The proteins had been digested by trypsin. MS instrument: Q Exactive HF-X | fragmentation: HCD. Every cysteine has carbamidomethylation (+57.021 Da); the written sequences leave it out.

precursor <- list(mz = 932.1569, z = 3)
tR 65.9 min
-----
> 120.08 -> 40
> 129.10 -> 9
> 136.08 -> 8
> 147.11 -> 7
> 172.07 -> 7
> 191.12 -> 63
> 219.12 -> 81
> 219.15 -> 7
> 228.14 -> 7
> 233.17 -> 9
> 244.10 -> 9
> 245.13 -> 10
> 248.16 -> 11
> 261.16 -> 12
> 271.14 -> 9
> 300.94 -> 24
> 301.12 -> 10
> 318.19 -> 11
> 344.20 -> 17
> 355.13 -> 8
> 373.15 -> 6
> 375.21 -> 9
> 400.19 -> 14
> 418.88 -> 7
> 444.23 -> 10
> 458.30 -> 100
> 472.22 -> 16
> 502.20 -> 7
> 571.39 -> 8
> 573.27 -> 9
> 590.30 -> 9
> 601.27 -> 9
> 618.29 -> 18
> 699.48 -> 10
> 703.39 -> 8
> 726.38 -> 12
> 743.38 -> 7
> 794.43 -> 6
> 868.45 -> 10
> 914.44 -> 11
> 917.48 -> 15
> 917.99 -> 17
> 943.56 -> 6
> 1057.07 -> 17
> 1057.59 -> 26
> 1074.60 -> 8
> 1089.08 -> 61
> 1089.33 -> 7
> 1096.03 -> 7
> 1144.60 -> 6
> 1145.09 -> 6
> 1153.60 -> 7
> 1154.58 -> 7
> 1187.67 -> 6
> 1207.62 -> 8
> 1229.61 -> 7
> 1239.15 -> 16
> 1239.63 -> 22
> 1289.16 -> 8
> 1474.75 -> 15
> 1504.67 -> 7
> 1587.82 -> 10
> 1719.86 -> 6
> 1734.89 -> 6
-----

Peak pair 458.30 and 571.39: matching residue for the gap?
Measured gap 113.09 versus residue mass 113.08: a match to leucine or isoleucine (L/I).

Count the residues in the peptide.
25 residues.

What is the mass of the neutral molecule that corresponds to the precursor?
It comes to 2793.449 Da, via (m/z − 1.00728) × 3.

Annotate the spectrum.
| m/z | ion |
|---|---|
| 120.08 | Imm-F |
| 129.10 | y1-H2O |
| 147.11 | y1 |
| 172.07 | internal-GN |
| 191.12 | a2 |
| 219.12 | b2 |
| 244.10 | internal-NE |
| 245.13 | internal-PF |
| 248.16 | y2 |
| 271.14 | internal-VGN |
| 301.12 | internal-GNE |
| 318.19 | b3 |
| 344.20 | internal-PFV |
| 375.21 | b4 |
| 400.19 | internal-VGNE |
| 458.30 | y4 |
| 472.22 | b5-NH3 |
| 571.39 | y5 |
| 590.30 | a6 |
| 601.27 | b6-NH3 |
| 618.29 | b6 |
| 699.48 | y6 |
| 703.39 | internal-PFVVM(+15.99)L |
| 794.43 | y14++ |
| 917.48 | y16++ |
| 943.56 | y8 |
| 1057.07 | y19-CH4SO++ |
| 1057.59 | y9-NH3 |
| 1074.60 | y9 |
| 1089.08 | y19++ |
| 1144.60 | y20-H2O++ |
| 1145.09 | y20-NH3++ |
| 1153.60 | y20++ |
| 1187.67 | y10 |
| 1239.15 | y22++ |
| 1474.75 | y13 |
| 1734.89 | y15 |

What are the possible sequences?
1) AFVGNEPFVVM(+15.99)LGDDLMEDKIPLTK 99%

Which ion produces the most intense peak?
The peak at m/z 458.30 belongs to y4, i.e. the last 4 residues (PLTK), charge 1+.

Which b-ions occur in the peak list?
b2, b3, b4 and b6.

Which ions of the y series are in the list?
y1, y2, y4, y5, y6, y8, y9, y10, y13, y14, y15, y16, y19, y20 and y22.